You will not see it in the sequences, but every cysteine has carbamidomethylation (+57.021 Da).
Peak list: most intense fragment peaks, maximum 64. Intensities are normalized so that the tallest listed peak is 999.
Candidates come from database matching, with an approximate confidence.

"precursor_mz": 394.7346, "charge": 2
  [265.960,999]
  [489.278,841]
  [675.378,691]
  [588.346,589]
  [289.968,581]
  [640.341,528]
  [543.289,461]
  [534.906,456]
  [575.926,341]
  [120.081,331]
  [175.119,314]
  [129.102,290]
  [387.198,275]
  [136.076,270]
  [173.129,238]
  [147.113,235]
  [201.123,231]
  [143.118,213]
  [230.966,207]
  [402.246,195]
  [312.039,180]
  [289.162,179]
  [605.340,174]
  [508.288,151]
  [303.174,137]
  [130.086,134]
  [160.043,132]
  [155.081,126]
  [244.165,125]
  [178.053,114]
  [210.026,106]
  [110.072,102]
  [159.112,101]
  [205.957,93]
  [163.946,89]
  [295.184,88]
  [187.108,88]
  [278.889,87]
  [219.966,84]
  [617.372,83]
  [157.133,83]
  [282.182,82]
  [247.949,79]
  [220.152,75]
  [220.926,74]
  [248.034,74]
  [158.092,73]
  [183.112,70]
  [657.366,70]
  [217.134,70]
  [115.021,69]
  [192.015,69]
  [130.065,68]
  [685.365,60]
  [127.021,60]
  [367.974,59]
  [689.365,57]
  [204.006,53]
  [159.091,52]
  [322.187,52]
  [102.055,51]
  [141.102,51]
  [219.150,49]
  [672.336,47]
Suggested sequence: LSVSLGGR
Confidence: 99%
Modified residues: none; Calculated monoisotopic mass: 787.4552 Da; Error: -0.7 ppm; Intensity explained: 29%; Bond coverage: 6 of 7; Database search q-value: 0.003; Protein match: Immunoglobulin kappa chain variable 13-85 (Igkv13-85, A0A075B666); Protein's organism: Mus musculus; Measured neutral mass: 787.455 Da; Termini: one end was not made by the enzyme; Residues the ladder does not order: none
Assignments: 158.092 is y1-NH3, 173.129 is a2, 175.119 is y1, 183.112 is b2-H2O, 201.123 is b2, 282.182 is b3-H2O, 289.162 is y3, 402.246 is y4, 489.278 is y5, 588.346 is y6, 657.366 is y7-H2O, 675.378 is y7

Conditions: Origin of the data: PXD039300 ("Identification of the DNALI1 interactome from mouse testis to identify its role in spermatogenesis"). Taxon: Mus musculus. Conditions of this sample: material: testis; genotype: wild type; treatment: anti-DNALI1 immunoprecipitation; extract: anti-DNALI1 immunoprecipitate; method: Orbitrap Fusion HCD DDA. Protein digestion was performed with trypsin. Fragment m/z values are singly charged equivalents where a charge could be assigned, and as recorded otherwise.